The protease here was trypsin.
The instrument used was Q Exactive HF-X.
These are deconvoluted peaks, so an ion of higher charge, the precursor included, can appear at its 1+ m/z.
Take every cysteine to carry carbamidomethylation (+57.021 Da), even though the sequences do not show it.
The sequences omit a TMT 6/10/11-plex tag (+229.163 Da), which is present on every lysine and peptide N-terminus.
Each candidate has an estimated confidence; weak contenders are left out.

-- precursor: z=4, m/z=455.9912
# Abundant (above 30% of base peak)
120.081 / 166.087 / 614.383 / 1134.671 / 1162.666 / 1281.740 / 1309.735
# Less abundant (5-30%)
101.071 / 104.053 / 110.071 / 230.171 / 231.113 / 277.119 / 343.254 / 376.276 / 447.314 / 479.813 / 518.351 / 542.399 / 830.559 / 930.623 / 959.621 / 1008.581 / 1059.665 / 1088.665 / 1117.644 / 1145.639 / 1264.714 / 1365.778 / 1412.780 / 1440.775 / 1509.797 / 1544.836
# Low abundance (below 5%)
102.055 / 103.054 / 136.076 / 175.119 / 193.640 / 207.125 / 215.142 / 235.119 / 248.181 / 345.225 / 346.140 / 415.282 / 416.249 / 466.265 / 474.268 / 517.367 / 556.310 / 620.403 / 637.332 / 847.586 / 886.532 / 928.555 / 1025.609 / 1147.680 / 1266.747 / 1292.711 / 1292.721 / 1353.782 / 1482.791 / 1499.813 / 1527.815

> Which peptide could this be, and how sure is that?
RLDSARPHFMSQF
Assignment confidence: 99%
Not ruled out: none

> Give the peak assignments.
101.071 Q immonium; 104.053 M immonium; 110.071 H immonium; 120.081 F immonium; 166.087 y1; 193.640 b1++; 207.125 internal PH-CO; 230.171 whole tag; 235.119 internal PH; 277.119 y2-NH3; 614.383 b3; 928.555 b6; 1008.581 b7-NH3; 1025.609 b7; 1134.671 a8; 1145.639 b8-NH3; 1162.666 b8; 1281.740 a9; 1292.711 b9-NH3; 1309.735 b9; 1412.780 a10; 1440.775 b10; 1499.813 a11; 1509.797 b11-H2O; 1527.815 b11

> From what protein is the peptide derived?
Methionine aminopeptidase 1 (METAP1, P53582), residues 374 to 386.

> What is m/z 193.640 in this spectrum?
The ion at m/z 193.640 is b1++, corresponding to the first residue (R), charge 2+.

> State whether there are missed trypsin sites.
Missed cleavage count: 1; located after R1.

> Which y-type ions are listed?
y1.